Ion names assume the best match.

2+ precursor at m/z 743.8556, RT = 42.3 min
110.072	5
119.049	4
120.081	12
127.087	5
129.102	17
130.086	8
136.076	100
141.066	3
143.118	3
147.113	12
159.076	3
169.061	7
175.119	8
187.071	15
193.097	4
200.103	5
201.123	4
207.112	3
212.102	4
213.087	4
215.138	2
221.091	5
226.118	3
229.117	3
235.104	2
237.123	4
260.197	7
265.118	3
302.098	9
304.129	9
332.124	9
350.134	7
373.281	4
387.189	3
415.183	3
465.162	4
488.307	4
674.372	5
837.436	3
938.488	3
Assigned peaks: y1 (147.113) | y2 (260.197) | y3 (373.281) | y4 (488.307) | y6 (674.372) | y7 (837.436) | y8 (938.488) | b2 (187.071) | b3 (350.134) | y1-18 (129.102) | y1-17 (130.086) | b2-18 (169.061) | b3-18 (332.124) | a2 (159.076) | internal-GY-28 (193.097) | internal-AQ (200.103) | internal-DL-28 (201.123) | internal-GY (221.091) | internal-DL (229.117) | internal-TY-28 (237.123) | internal-TY (265.118) | internal-GED (302.098) | internal-GEDL (415.183) | internal-YGED (465.162) | immonium Y (136.076)
Sequences that fit:
* EGYAQTYGEDLLK, probability 0.99
Modifications: none
Elemental formula: C66H99N15O24
Theoretical neutral mass: 1485.6987 Da
Mass error: -1.4 ppm
Share of listed intensity explained: 78%
Bonds covered: 9 of 12
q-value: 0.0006

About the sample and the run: Protease for the digest: trypsin. Ions fragmented via HCD.